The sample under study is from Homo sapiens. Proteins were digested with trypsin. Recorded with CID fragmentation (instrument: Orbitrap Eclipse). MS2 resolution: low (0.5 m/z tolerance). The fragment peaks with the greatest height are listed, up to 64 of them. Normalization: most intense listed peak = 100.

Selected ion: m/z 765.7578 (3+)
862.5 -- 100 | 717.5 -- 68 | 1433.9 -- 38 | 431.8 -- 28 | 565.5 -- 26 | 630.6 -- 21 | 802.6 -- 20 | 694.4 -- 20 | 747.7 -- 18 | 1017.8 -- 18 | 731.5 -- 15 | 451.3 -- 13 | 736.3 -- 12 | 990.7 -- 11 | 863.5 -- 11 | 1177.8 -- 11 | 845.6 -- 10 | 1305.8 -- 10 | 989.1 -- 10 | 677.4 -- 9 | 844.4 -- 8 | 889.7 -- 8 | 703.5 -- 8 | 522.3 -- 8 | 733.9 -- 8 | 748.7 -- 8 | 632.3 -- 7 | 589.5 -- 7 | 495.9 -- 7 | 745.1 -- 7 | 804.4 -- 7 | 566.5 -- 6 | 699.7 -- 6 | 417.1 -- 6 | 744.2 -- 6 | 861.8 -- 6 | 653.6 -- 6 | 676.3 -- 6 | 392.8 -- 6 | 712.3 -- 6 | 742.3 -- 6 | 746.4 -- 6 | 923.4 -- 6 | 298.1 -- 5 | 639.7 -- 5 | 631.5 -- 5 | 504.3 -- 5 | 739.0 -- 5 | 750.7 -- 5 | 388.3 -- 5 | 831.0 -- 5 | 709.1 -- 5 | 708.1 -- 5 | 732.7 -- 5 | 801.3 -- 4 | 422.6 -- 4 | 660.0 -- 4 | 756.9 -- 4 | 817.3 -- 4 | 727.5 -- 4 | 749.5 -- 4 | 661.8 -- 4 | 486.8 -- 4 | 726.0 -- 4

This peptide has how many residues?
Number of residues: 15.

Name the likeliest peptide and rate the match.
* [TMTpro]-LLVTASQC[Carbamidomethyl]QQPAENK[TMTpro] (almost certain)

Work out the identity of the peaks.
431.8: y5 2+, 451.3: y1, 495.9: y6 2+, 565.5: y2, 566.5: y2 isotope, 589.5: b8 2+, 630.6: b3, 631.5: b3 isotope, 653.6: b9 2+, 677.4: y3-NH3, 694.4: y3, 717.5: b10 2+, 731.5: b4, 747.7: y10 2+, 756.9: b11-H2O 2+, 802.6: b5, 845.6: y5-NH3, 862.5: y5, 863.5: y5 isotope, 889.7: b6, 990.7: y6, 1017.8: b7, 1177.8: b8, 1305.8: b9, 1433.9: b10

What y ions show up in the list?
y1, y2, y3, y5, y6 and y10.

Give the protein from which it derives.
Adenylyl cyclase-associated protein 1 (CAP1, Q01518), residues 86 to 100.

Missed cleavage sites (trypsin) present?
No missed cleavages.